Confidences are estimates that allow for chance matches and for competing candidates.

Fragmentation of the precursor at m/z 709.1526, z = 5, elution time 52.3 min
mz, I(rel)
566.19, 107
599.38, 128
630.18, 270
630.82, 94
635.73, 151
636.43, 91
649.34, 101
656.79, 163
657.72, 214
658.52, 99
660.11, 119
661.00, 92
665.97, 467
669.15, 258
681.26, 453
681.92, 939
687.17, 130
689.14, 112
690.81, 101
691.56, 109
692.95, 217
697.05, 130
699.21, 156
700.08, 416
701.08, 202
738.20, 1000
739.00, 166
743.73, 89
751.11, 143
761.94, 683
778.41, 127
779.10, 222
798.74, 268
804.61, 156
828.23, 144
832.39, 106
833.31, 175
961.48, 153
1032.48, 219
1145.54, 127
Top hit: VGSSM(ox)RPSLEAQAVAPSGEWSKPPSGSAVEDQKR [90%]
Modified residues: oxidation on M5; Formula: C149H241N45O53S; Precursor error: -0.0 ppm; Cleavages seen: 5 of 33; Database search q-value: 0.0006; Observed mass: 3540.727 Da; Residues the ladder does not order: V1-A11, V14-A15, P16-S21, K22-R34
Fragment annotation: y21^3 = 738.20; y22^3 = 761.94; b13^2 = 665.97; y19^3 = 681.26; y13^2 = 700.08; y23^3 = 804.61; b15^2 = 751.11

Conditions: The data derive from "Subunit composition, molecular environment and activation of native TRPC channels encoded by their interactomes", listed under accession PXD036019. Organisms in this study: Mus musculus and Rattus norvegicus. Sample conditions: material: brain plasma membrane-enriched fraction; extract: solubilised in ComplexioLyte CL-91. Digestion enzyme: trypsin. Low-resolution MS/MS; allow 0.5 m/z on fragment masses.